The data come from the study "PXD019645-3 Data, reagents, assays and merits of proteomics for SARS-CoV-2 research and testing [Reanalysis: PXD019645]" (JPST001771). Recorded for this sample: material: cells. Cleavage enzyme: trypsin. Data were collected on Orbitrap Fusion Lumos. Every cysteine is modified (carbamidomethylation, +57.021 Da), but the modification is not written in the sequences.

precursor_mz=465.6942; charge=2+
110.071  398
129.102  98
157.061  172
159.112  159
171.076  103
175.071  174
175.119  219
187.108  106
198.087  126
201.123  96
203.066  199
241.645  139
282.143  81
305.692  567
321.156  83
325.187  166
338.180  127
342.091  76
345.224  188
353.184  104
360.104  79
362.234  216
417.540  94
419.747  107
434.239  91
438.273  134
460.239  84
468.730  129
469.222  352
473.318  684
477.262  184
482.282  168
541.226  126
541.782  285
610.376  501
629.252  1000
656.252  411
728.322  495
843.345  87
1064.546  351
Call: SDVCMYR, very strong, 99%
Calculated monoisotopic mass: 929.3735 Da | Precursor error: +0.3 ppm | Intensity explained: 31% | Cleavages seen: 6 of 6 | Observed mass: 929.374 Da | Stretches of unproven order: none
Assigned peaks: 175.119 (y1 +R), 338.180 (y2 +Y), 469.222 (y3 +M), 629.252 (y4 +C), 728.322 (y5 +V), 843.345 (y6 +D), 203.066 (b2 +SD), 321.156 (y2-NH3), 175.071 (a2)